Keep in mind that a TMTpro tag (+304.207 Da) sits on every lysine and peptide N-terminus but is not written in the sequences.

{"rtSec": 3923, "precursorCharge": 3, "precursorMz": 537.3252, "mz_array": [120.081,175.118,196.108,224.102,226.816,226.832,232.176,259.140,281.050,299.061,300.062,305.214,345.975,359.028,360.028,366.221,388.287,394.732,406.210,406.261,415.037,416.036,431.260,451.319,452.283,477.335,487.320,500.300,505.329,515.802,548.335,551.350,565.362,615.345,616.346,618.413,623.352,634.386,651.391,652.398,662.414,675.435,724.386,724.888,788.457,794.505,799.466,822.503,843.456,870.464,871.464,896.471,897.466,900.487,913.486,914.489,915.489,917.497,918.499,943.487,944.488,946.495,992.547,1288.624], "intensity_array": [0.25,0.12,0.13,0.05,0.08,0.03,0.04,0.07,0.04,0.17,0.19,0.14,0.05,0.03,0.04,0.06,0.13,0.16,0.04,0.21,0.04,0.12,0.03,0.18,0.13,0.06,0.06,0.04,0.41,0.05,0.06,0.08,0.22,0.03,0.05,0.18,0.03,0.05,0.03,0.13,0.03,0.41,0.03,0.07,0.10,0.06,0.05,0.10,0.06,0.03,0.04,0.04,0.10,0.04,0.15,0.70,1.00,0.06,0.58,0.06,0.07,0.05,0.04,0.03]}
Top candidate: TVIGFGS(-18.01)PNK - 85%; alternatively another sequence or form - 15%
Mods: dehydration on S7 | Chemical formula: C62[13C]14H122N14[15N]4O19 | Calculated monoisotopic mass: 1608.9485 Da | Backbone bonds with an ion: 9 of 9
Labelled peaks: 451.319 = y1 | 565.362 = y2 | 662.414 = y3 | 366.221 = y4²⁺ | 788.457 = y5 | 394.732 = y5²⁺ | 992.547 = y7 | 406.261 = b1 | 505.329 = b2 | 618.413 = b3 | 675.435 = b4 | 822.503 = b5 | 548.335 = y2-NH3 | 918.499 = y6-NH3 | 487.320 = b2-H2O | 477.335 = a2 | 794.505 = a5 | 224.102 = int. GS(-18.01)P | 120.081 = F immonium | 305.214 = whole tag

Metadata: Peptides were produced with trypsin as the protease. Which instrument? Orbitrap Fusion Lumos.